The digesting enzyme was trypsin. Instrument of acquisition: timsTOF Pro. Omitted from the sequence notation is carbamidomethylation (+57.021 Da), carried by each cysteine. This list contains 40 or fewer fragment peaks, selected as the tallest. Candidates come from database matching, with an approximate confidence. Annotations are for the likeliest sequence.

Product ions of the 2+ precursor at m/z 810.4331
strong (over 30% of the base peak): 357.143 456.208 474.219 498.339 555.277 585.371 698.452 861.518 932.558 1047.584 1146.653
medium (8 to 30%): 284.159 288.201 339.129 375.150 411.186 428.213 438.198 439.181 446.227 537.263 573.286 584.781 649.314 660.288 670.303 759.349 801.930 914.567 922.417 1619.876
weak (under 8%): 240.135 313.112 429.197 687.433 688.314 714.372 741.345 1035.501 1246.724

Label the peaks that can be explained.
* 288.201 = y(2) +LR
* 498.339 = y(4) +PI
* 585.371 = y(5) +S
* 698.452 = y(6) +L
* 861.518 = y(7) +Y
* 932.558 = y(8) +A
* 1047.584 = y(9) +D
* 1146.653 = y(10) +V
* 375.150 = b(4)
* 474.219 = b(5) +V
* 573.286 = b(6) +V
* 688.314 = b(7) +D
* 759.349 = b(8) +A
* 922.417 = b(9) +Y
* 1035.501 = b(10) +L
* 357.143 = b(4)-H2O
* 456.208 = b(5)-H2O
* 555.277 = b(6)-H2O
* 670.303 = b(7)-H2O
* 741.345 = b(8)-H2O
* 446.227 = a(5)
* 801.930 = precursor-NH3²⁺

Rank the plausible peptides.
GDTTVVDAYLSPILR - secure

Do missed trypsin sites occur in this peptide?
None were missed.

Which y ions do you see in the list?
y2, y4, y5, y6, y7, y8, y9 and y10.

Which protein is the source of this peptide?
N-methylhydantoinase HyuB (CCNA_02454, A0A0H3C9T9), residues 200 to 214.